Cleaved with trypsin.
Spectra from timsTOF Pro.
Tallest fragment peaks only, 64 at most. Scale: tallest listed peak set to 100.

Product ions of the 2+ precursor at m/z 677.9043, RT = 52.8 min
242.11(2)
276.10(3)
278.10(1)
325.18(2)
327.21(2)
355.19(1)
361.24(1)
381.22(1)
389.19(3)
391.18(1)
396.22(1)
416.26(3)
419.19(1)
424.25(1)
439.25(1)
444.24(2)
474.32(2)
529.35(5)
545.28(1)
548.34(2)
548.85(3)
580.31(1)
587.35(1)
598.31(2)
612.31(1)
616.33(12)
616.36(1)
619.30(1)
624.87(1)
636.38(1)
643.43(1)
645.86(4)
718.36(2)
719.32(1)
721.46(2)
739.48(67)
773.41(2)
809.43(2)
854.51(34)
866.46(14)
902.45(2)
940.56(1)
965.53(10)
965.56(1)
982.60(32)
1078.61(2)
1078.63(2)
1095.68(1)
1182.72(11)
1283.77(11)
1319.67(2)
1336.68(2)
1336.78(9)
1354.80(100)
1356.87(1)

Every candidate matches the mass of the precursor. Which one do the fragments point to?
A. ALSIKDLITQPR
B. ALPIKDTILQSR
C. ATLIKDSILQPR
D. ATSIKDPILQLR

D
Matches among the b and y ions: 1 for A, 1 for B, 2 for C and 10 for D.

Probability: 0.99
Ion assignments: {"1354.80": "prec", "739.48": "y6", "854.51": "y7", "982.60": "y8", "616.33": "b6", "1283.77": "y11", "1182.72": "y10", "529.35": "y4", "416.26": "y3", "598.31": "b6-H2O", "444.24": "int. SIKD", "809.43": "b8-NH3", "548.34": "y9++", "242.11": "b3-H2O", "439.25": "int. DPIL", "1095.68": "y9", "355.19": "b4-H2O", "965.56": "y8-NH3"}
Apparently also in the isolation window: M(+15.99)QIVGGDYILTK, 2+, precursor 677.35. Ions: b2 276.10, y3 361.24, b3 389.19, y8 866.46, y9 965.53, y10 1078.61